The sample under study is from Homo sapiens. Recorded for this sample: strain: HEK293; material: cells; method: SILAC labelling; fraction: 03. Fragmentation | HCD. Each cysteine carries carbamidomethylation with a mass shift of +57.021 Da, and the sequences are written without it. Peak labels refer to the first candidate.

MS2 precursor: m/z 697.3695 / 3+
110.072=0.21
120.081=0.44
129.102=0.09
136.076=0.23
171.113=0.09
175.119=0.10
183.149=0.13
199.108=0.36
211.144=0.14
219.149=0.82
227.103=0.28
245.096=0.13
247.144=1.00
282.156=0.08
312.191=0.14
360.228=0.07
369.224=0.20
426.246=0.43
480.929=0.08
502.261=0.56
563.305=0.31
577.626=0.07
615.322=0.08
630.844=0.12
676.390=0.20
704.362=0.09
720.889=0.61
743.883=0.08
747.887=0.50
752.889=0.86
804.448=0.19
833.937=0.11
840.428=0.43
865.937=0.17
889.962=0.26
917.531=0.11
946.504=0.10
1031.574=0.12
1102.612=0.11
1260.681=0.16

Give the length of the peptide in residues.
It has 19 residues.

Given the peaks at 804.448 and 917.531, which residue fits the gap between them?
For a gap of 113.083, the match is leucine or isoleucine (L/I), with residue mass 113.084.

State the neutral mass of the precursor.
The neutral mass is 2089.087 Da, from (m/z − 1.00728) × 3.

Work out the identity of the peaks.
y1 +R = 175.119; y3 +PP = 369.224; y4 +G = 426.246; y5 +H = 563.305; y5++ = 282.156; y6 +L = 676.390; y7 +Q = 804.448; y8 +I = 917.531; y9 +N = 1031.574; y10 +A = 1102.612; y12 +GT = 1260.681; y12++ = 630.844; y13++ +M[Oxidation] = 704.362; y14++ +P = 752.889; y16++ +PE = 865.937; y16+++ = 577.626; y17+++ +L = 615.322; b2 +VF = 247.144; b3 +L = 360.228; y14-CH4SO++ = 720.889; y14-H2O++ = 743.883; y16-CH4SO++ = 833.937; a2 = 219.149; internal LP-CO = 183.149; internal PE-CO = 199.108; internal LP = 211.144; internal PE = 227.103; internal PM[Oxidation] = 245.096; imm(H) = 110.072; imm(F) = 120.081

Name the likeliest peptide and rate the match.
VFLPEPM[Oxidation]GTANIQLHGPPR
Match confidence: 99%
Runners-up: nothing close